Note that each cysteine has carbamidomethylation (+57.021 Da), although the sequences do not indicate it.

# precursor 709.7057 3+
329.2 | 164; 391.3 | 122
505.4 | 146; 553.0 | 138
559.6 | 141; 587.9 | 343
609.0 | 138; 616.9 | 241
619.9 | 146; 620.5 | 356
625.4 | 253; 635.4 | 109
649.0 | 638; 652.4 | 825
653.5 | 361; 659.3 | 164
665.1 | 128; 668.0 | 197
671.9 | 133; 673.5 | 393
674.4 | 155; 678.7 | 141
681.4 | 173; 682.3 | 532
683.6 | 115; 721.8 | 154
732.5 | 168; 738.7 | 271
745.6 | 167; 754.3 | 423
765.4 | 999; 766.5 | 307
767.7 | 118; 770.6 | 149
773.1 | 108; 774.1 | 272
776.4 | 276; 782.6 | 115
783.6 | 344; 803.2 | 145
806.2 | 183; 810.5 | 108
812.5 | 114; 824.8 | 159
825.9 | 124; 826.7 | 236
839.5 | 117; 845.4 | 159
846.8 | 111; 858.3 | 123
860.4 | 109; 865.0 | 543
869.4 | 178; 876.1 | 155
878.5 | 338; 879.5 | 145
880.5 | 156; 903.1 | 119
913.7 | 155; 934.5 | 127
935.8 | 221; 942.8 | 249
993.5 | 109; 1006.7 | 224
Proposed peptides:
1. DKFFNNNIQQLLFNFPK (firm, 99%)
Mods: none
Elemental formula: C101H147N25O26
Theoretical neutral mass: 2126.0949 Da
Error: +0.2 ppm
Matched intensity: 33%
Backbone bonds with an ion: 7 of 16
Protein match: Ubiquitin-activating enzyme E1 1 (ptr3, O94609)
Protein positions: 675-691
Stretches of unproven order: D1-N6, L12-F13, N14-K17
Peak labels:
765.4 → y(6)+
652.4 → y(5)+ or b(5)+
682.3 → b(11)++
878.5 → y(7)+
738.7 → y(12)++ or b(12)++
625.4 → b(10)++
942.8 → y(15)++ or b(15)++
1006.7 → y(8)+
869.4 → y(14)++ or b(14)++
681.4 → y(11)++
880.5 → b(7)+
505.4 → y(4)+
879.5 → y(7)+ isotope
391.3 → y(3)+ or b(3)+
635.4 → b(5)-NH3+ or y(5)-NH3+
993.5 → b(8)+

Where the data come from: The sample under study is from Schizosaccharomyces pombe OY26. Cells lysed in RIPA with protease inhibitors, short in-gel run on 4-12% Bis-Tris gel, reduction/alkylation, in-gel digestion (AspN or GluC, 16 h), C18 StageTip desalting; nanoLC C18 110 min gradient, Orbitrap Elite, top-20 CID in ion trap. Peptides were generated by digestion with Asp-N. Fragmentation by CID; spectra measured on LTQ Orbitrap Elite. The fragment scans are low resolution (about ±0.5 m/z).